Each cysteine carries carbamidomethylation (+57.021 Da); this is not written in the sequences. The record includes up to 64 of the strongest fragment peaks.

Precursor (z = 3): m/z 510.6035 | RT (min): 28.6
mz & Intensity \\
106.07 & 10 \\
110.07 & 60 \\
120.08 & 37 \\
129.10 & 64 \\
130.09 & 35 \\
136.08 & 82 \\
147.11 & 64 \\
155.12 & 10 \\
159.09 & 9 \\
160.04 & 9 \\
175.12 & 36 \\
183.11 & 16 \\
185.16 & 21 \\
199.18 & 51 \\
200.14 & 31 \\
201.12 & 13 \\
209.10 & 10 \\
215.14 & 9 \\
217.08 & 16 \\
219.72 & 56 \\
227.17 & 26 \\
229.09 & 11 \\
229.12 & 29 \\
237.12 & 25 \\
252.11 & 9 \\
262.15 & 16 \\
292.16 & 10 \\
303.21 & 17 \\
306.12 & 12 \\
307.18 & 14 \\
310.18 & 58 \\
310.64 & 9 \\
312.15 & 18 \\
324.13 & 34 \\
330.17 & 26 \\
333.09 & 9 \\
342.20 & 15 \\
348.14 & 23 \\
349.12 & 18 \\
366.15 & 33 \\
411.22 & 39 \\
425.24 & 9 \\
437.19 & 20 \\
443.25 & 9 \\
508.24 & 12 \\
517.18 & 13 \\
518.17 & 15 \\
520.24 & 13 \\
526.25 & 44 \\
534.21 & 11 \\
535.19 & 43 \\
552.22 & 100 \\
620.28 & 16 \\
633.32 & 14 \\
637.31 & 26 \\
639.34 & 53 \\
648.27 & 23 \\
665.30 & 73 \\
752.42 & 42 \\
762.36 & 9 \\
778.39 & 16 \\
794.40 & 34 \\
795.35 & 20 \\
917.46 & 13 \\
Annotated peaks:
mz,ion
110.07,imm H
129.10,y1-H2O
130.09,y1-NH3
136.08,imm Y
147.11,y1
199.18,internal LI-CO
201.12,internal DL-CO
209.10,internal HA
217.08,internal DT
227.17,internal LI
229.09,b2
229.12,internal DL
252.11,internal NH
292.16,y2-H2O
310.18,y2
312.15,internal LDT-H2O
324.13,internal HAD
330.17,internal LDT
342.20,internal DLI
348.14,b3-H2O
349.12,b3-NH3
366.15,b3
411.22,y3
437.19,b4
443.25,internal LLDT
508.24,y4-H2O
526.25,y4
534.21,b5-H2O
535.19,b5-NH3
552.22,b5
637.31,a6
639.34,y5
648.27,b6-NH3
665.30,b6
752.42,y6
778.39,b7
Call: NNHADLILLDTYK - secure
Mods: none; Elemental formula: C68H108N18O22; Theoretical neutral mass: 1528.7886 Da; Precursor error: +0.1 ppm; Intensity explained: 71%; From protein: 26S proteasome regulatory subunit RPN2, putative (PF3D7_1466300, Q8IKH3); Protein positions: 477-489; Organism: Plasmodium falciparum; Observed mass: 1528.789 Da

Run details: The sample was prepared from Plasmodium falciparum 3D7. Sample conditions: genotype: episomal PfRbx1-myc expression; treatment: Myc-Trap immunoprecipitation; extract: anti-Myc immunoprecipitate eluate. Enzyme used for proteolysis: trypsin. Precursors were fragmented using HCD; instrument: Q Exactive HF.